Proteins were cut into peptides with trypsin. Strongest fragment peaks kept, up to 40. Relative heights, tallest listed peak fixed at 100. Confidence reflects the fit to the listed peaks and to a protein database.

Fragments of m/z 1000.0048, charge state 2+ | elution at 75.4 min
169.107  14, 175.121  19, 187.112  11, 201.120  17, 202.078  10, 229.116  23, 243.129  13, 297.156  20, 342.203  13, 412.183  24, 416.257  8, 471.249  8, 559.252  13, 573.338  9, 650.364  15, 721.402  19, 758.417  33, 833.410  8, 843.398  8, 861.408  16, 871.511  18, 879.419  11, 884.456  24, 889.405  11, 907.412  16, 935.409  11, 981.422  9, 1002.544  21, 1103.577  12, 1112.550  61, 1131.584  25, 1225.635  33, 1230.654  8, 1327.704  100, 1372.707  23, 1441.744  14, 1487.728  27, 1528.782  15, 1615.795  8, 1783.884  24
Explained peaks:
- 175.12: y1 +R
- 573.34: y5
- 758.42: y7 +GQ
- 871.51: y8 +L
- 1002.54: y9 +M
- 1131.58: y10 +E
- 1230.65: y11 +V
- 1327.70: y12 +P
- 1441.74: y13 +N
- 1528.78: y14 +S
- 229.12: b2 +DI
- 342.20: b3 +I
- 471.25: b4 +E
- 201.12: a2
Interpretation: DIIESNPVEMLGQGIIDR (0.90)
PTMs: none
Calculated mass: 1998.0092 Da
Share of listed intensity explained: 42%
Bond coverage: 12 of 17
Measured neutral mass: 1997.995 Da
Stretches of unproven order: D1-I2, G12-Q13, G14-D17